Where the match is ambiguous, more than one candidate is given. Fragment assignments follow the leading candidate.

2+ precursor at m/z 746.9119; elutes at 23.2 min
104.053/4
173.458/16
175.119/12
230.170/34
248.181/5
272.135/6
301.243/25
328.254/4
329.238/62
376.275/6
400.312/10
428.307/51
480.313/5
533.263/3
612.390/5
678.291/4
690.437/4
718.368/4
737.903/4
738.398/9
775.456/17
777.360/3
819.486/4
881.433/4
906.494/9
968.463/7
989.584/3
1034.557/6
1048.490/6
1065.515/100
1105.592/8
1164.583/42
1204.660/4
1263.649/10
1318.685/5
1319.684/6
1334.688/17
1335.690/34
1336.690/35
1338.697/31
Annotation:
175.119 y1
718.368 y6
881.433 y7
968.463 y8
1065.515 y9
533.263 y9(2+)
1164.583 y10
329.238 b1
428.307 b2
612.390 b4
775.456 b5
906.494 b6
1034.557 b7
1105.592 b8
1204.660 b9
272.135 y2-NH3
1048.490 y9-NH3
301.243 a1
400.312 a2
737.903 precursor-H2O(2+)
738.398 precursor-NH3(2+)
678.291 PSYMQA internal
104.053 imm. M
230.170 tag ion
Proposed peptides: {"(+229.16)-VVPSYMQAVNR": "99%"}
Modified residues: a TMT 6/10/11-plex tag on the N-terminus
Error: +1.5 ppm
Matched intensity: 70%
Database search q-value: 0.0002
From protein: Importin-4 (IPO4, Q8TEX9)
Organism: Homo sapiens

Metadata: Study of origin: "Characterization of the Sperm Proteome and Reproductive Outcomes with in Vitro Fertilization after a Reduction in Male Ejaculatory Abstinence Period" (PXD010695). Source species: Homo sapiens. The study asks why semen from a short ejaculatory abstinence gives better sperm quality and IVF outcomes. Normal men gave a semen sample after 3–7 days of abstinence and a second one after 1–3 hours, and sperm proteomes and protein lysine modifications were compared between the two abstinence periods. The sample: material: sperm from semen; clinical group: normal. Digestion was done with trypsin. Mass spectrometer Orbitrap Fusion, fragmentation HCD.